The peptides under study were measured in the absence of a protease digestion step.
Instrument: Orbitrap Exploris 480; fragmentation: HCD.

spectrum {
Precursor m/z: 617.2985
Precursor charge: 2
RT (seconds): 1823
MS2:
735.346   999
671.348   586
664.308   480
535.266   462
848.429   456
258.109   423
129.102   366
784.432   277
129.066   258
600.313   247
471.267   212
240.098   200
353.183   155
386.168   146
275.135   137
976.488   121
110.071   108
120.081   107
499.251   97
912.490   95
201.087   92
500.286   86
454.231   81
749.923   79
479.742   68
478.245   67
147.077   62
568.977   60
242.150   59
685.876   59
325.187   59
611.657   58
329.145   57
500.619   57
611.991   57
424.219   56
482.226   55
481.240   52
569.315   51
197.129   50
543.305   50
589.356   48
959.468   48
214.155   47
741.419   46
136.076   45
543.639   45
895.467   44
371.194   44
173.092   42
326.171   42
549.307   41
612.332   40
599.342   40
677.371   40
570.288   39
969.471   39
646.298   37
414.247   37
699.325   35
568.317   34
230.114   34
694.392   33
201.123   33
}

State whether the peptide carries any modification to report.
Yes. Modification list: oxidation on M11.

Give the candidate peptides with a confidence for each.
GAEQLAEGGRM(ox)V
Est. probability: 0.99

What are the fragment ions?
478.25 -> y4, 535.27 -> y5, 664.31 -> y6, 735.35 -> y7, 848.43 -> y8, 976.49 -> y9, 129.07 -> b2, 258.11 -> b3, 386.17 -> b4, 499.25 -> b5, 570.29 -> b6, 699.33 -> b7, 969.47 -> b10, 201.12 -> y2-CH4SO, 414.25 -> y4-CH4SO, 471.27 -> y5-CH4SO, 600.31 -> y6-CH4SO, 646.30 -> y6-H2O, 671.35 -> y7-CH4SO, 784.43 -> y8-CH4SO, 912.49 -> y9-CH4SO, 959.47 -> y9-NH3, 479.74 -> y9-H2O++, 240.10 -> b3-H2O, 481.24 -> b5-H2O, 482.23 -> b5-NH3, 230.11 -> a3, 173.09 -> int(AE-CO), 201.09 -> int(AE), 214.16 -> int(QL-CO), 242.15 -> int(QL), 329.15 -> int(AEQ), 353.18 -> int(EQL-H2O), 371.19 -> int(EQL)

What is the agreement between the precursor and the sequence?
Calc. m/z 617.2982, error +0.4 ppm.

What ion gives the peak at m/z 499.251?
Ion: b5. m/z: 499.251. Corresponds to the first 5 residues (GAEQL), charge 1+.

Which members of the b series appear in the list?
b2, b3, b4, b5, b6, b7 and b10.

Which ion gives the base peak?
Ion y7 is the peak at m/z 735.346: the last 7 residues (AEGGRMV), charge 1+.